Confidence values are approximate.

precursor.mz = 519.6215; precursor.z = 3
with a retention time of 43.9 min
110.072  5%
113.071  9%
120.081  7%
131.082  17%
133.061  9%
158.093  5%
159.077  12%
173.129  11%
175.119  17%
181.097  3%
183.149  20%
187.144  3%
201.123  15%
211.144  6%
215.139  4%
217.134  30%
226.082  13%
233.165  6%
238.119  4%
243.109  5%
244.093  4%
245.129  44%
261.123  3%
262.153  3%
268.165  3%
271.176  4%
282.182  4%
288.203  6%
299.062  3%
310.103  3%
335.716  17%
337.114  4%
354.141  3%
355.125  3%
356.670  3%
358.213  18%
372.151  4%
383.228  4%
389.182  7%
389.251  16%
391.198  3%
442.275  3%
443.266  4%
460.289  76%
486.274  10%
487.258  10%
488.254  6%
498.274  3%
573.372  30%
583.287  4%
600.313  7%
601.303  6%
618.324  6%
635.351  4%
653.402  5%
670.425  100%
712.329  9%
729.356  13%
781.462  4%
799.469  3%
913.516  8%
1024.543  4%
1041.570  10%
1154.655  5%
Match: GTPFIQNQ(deam)PIATLR
Estimated probability: 0.80
Alternatives: GTPFIQN(deam)QPIATLR (0.15)
Organism: Mus musculus
Peak labels (first sequence): imm(F) at 120.081 | a2 at 131.082 | y1-NH3 at 158.093 | b2 at 159.077 | y1 at 175.119 | internal PI-CO at 183.149 | internal TL-CO at 187.144 | internal PI at 211.144 | internal TL at 215.139 | internal PF-CO at 217.134 | b3-H2O at 238.119 | internal QN at 243.109 | internal NQ(deam) at 244.093 | internal PF at 245.129 | y2-NH3 at 271.176 | internal PIA at 282.182 | y2 at 288.203 | y6²⁺ at 335.716 | internal PFI at 358.213 | internal QNQ(deam) at 372.151 | internal PIAT at 383.228 | y3 at 389.251 | y4-H2O at 442.275 | y4-NH3 at 443.266 | y4 at 460.289 | internal PFIQ at 486.274 | b5-H2O at 498.274 | y5 at 573.372 | internal PFIQN at 600.313 | y6-NH3 at 653.402 | y6 at 670.425 | internal PFIQNQ(deam) at 729.356 | y7-H2O at 781.462 | y7 at 799.469 | y8 at 913.516 | y9-NH3 at 1024.543 | y9 at 1041.570 | y10 at 1154.655

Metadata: The sample material stems from Mus musculus. Experimental condition: strain: Sf9 cells; material: purified protein from culture medium (gel band); genotype: expression of mouse Gm11437-FLAG-His; extract: in-gel digestion. Digestion: trypsin. Mass spectrometer used: Q Exactive.